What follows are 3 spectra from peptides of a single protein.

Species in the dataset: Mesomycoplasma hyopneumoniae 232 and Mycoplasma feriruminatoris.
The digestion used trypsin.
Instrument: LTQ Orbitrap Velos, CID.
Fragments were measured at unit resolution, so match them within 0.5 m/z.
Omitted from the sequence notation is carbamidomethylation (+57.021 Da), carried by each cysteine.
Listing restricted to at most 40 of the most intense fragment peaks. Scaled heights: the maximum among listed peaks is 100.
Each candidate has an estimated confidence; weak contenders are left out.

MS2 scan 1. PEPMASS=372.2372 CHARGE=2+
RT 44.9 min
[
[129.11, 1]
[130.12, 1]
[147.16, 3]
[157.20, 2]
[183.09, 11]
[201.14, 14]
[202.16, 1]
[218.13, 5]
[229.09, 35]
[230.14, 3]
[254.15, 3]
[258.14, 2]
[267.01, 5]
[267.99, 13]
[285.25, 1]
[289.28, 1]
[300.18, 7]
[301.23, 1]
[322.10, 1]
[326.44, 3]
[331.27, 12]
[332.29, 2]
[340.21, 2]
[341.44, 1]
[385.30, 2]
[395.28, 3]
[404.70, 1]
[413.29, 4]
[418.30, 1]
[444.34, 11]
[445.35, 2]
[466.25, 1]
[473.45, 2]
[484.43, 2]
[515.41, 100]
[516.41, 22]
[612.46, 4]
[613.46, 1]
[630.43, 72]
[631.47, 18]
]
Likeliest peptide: IDALLAK
Conf.: secure, 99%
Identified fragments:
147.16 y1
201.14 a2 or y2-NH3
218.13 y2
229.09 b2
300.18 b3
331.27 y3
395.28 b4-H2O
413.29 b4
444.34 y4
445.35 y4 isotope
515.41 y5
516.41 y5 isotope
612.46 y6-H2O
630.43 y6
631.47 y6 isotope

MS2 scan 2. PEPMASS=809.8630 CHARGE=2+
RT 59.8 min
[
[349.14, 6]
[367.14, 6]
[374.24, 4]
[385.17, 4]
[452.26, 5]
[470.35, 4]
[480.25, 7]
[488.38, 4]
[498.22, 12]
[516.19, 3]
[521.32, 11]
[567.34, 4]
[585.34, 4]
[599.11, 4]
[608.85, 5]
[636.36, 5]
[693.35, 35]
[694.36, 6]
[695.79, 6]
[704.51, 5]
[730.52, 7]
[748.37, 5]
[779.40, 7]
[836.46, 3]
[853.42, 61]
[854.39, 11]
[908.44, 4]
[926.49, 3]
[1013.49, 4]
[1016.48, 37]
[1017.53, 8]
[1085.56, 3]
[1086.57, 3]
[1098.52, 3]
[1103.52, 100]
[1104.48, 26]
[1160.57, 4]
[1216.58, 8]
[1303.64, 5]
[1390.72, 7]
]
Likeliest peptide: EVSSISYCGDFQAR
Conf.: secure, 99%
Identified fragments:
374.24 y3
385.17 b4-H2O
488.38 a5
498.22 b5-H2O
516.19 b5
521.32 y4
585.34 b6-H2O
608.85 y10^2+
636.36 y5
693.35 y6
694.36 y6 isotope
695.79 y12^2+
748.37 b7-H2O
836.46 y7-NH3
853.42 y7
854.39 y7 isotope
908.44 b8-H2O
926.49 b8
1016.48 y8
1017.53 y8 isotope
1085.56 y9-H2O
1098.52 b10
1103.52 y9
1104.48 y9 isotope
1216.58 y10
1303.64 y11
1390.72 y12

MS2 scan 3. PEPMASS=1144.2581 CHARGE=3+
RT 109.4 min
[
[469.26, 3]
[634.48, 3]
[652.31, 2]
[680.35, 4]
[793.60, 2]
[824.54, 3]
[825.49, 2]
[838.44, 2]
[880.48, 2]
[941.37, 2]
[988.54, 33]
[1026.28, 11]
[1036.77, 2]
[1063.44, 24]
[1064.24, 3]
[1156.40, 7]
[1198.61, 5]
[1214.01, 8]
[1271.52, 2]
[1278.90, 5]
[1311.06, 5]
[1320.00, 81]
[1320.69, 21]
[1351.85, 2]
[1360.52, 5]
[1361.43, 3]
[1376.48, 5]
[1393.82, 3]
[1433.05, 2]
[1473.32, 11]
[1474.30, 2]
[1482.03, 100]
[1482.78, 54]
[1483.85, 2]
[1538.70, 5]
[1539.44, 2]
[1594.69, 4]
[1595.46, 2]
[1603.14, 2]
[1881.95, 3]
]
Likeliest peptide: ILEIPNLPDDSVPFGTSELDNQVISHWGIPK
Conf.: secure, 99%
Identified fragments:
680.35 b6
793.60 b7
824.54 y7
880.48 y24^3+
941.37 y17^2+
988.54 y27^3+ or b9-NH3
1026.28 y28^3+
1036.77 y9
1063.44 y19^2+
1156.40 y21^2+
1214.01 y22^2+
1271.52 y23^2+
1278.90 y11
1320.00 y24^2+
1376.48 y25^2+
1393.82 y12
1482.03 y27^2+
1538.70 y28^2+
1603.14 y29^2+

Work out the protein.
Serine--tRNA ligase (serS, Q601S3, Mesomycoplasma hyopneumoniae).

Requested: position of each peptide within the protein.
IDALLAK (44-50), ILEIPNLPDDSVPFGTSELDNQVISHWGIPK (100-130), EVSSISYCGDFQAR (346-359).

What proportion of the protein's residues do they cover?
13% (52 of 413 residues).